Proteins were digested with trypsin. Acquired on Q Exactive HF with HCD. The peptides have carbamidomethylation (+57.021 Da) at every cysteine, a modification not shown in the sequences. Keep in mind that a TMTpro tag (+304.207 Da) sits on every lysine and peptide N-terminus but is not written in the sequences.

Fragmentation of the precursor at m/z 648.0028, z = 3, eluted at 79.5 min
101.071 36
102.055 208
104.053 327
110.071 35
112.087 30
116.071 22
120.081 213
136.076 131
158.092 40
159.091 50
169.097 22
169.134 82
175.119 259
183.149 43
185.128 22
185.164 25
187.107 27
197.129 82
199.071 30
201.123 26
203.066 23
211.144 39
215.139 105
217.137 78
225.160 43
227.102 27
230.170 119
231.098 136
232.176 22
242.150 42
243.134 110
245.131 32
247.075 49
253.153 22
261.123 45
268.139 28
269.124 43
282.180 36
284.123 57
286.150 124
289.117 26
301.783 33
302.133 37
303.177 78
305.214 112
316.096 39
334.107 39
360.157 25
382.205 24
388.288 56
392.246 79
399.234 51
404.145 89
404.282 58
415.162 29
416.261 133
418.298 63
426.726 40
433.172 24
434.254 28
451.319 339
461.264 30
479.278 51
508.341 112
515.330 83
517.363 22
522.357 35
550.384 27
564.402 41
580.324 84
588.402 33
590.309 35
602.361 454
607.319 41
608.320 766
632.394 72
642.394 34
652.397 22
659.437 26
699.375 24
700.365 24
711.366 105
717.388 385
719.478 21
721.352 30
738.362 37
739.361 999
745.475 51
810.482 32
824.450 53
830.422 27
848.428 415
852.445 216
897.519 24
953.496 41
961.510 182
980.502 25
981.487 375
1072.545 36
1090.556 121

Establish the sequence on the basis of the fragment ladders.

The neutral mass calculated from the precursor m/z 648.0028 and charge 3+ is 1940.987 Da.

y ladder (C-terminus first), start = water + proton (19.018):
y1 175.119: +156.101 = R
y2 303.177: +128.058 = Q
y3 416.261: +113.084 = L/I
y4 515.330: +99.069 = V
y5 602.361: +87.031 = S
y6 717.388: +115.027 = D
y7 848.428: +131.040 = M
y8 961.510: +113.082 = L/I
y9 1090.556: +129.046 = E
Remainder from the last y ion to MH+: 851.44 = residues not identified by this step

Here is the b series, read from the N-terminus and starting from a proton (1.007):
b1 392.246: +391.239 = S with the terminal +304.21
b2 479.278: +87.032 = S
b3 608.320: +129.042 = E
b4 739.361: +131.041 = M
b5 852.445: +113.084 = L/I
b6 981.487: +129.042 = E

Match: SSEMIEIMDSVIQR, calculated mass 1940.987 Da. The mass differences alone cannot distinguish L from I.

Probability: 99%
Peak annotations: b4 = 739.36, b3 = 608.32, y5 = 602.36, y7 = 848.43, y6 = 717.39, b6 = 981.49, immonium M = 104.05, y1 = 175.12, b5 = 852.45, immonium E = 102.06, y8 = 961.51, y3 = 416.26, y2-NH3 = 286.15, y9 = 1090.56, intact tag = 305.21, internal-IE = 243.13, internal-IE-CO = 215.14, a4 = 711.37, a3 = 580.32, y4 = 515.33, b1 = 392.25, y2 = 303.18, internal-MI-CO = 217.14, internal-DSV-H2O = 284.12, a5 = 824.45, y3-NH3 = 399.23, b2 = 479.28, internal-MD = 247.08, internal-IQ = 242.15, a6 = 953.50, y1-NH3 = 158.09, internal-MDS = 334.11, internal-MDS-H2O = 316.10, internal-DSV = 302.13, immonium Q = 101.07, y9-H2O = 1072.55, b3-H2O = 590.31, internal-MI = 245.13, b4-H2O = 721.35, b2-H2O = 461.26, immonium R-NH3 = 112.09, internal-SV = 187.11, y7-H2O = 830.42, internal-IMD = 360.16, y6-H2O = 699.38, internal-MDSV = 433.17, y6-NH3 = 700.37, internal-DS = 203.07, internal-SV-H2O = 169.10